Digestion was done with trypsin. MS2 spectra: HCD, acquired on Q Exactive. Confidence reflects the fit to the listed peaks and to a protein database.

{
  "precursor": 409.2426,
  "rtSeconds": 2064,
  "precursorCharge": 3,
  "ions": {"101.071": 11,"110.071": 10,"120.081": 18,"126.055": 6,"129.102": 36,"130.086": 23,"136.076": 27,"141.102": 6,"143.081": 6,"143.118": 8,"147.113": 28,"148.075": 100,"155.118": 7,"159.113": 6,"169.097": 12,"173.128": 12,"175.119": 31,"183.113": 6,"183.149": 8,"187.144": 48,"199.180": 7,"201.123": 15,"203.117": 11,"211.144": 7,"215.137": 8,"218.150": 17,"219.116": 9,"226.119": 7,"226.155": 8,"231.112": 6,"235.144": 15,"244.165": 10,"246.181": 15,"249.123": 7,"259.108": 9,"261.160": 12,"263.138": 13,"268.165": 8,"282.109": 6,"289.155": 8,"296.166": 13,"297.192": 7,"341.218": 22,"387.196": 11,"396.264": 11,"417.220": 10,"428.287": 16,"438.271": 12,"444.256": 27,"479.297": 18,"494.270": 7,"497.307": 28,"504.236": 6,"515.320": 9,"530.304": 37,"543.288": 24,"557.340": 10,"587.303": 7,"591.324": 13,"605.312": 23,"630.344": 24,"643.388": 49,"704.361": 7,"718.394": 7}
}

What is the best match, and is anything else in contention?
KPAVTVDSPLAK
Confidence: almost certain, 99%
Other candidates: none close

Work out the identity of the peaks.
147.113 = y1, 218.150 = y2, 428.287 = y4, 515.320 = y5, 630.344 = y6, 226.155 = b2, 297.192 = b3, 396.264 = b4, 497.307 = b5, 129.102 = y1-H2O, 130.086 = y1-NH3, 201.123 = y2-NH3, 479.297 = b5-H2O, 268.165 = PAV internal

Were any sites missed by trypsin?
No missed sites.

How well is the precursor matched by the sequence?
From the calculated m/z, 409.2432, an error of -1.5 ppm follows.

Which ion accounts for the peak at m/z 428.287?
The peak at m/z 428.287 is assigned to y4, which represents the last 4 residues (PLAK), charge 1+.

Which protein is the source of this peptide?
MIP04239p (CG11839-RA, B9ER00), residues 30 to 41 (other genes whose proteins hold it: 1).